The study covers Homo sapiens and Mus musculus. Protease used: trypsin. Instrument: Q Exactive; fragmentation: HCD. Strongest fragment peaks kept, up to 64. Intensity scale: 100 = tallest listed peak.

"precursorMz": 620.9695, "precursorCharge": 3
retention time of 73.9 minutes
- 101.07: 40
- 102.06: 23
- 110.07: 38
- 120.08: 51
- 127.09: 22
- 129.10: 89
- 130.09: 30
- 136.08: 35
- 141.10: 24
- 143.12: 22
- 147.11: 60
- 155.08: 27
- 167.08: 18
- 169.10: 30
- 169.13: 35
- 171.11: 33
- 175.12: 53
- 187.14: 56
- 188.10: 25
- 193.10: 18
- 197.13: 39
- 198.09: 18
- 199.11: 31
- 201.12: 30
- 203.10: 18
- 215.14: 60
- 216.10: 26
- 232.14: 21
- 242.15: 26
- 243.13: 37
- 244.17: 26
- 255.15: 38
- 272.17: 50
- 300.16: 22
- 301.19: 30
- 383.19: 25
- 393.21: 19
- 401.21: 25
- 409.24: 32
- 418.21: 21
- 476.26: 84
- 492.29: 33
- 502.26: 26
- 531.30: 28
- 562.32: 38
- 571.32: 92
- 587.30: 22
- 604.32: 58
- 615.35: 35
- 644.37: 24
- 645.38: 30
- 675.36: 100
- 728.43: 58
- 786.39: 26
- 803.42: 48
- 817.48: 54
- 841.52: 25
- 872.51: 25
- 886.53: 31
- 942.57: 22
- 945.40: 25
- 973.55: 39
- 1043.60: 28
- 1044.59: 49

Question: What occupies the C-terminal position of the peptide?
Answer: R, that is, arginine.

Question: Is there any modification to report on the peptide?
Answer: Yes, the following: carbamidomethylation on C5.

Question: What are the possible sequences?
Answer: LEEQC[Carbamidomethyl]VDALQAQGFPR [confident, 99%]

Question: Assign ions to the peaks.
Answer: Q immonium at 101.07, E immonium at 102.06, F immonium at 120.08, y_1 at 175.12, a_2 at 215.14, b_2 at 243.13, y_2-NH3 at 255.15, y_2 at 272.17, internal DAL at 300.16, y_4 at 476.26, y_5-NH3 at 587.30, y_5 at 604.32, y_6 at 675.36, y_7-NH3 at 786.39, y_7 at 803.42, b_8 at 945.40

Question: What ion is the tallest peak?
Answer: Peak at m/z 675.36, assigned y_6: the last 6 residues (AQGFPR), charge 1+.

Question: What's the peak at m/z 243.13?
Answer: m/z 243.13 is b_2: the first 2 residues (LE), charge 1+.

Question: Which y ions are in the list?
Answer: y1, y2, y4, y5, y6 and y7.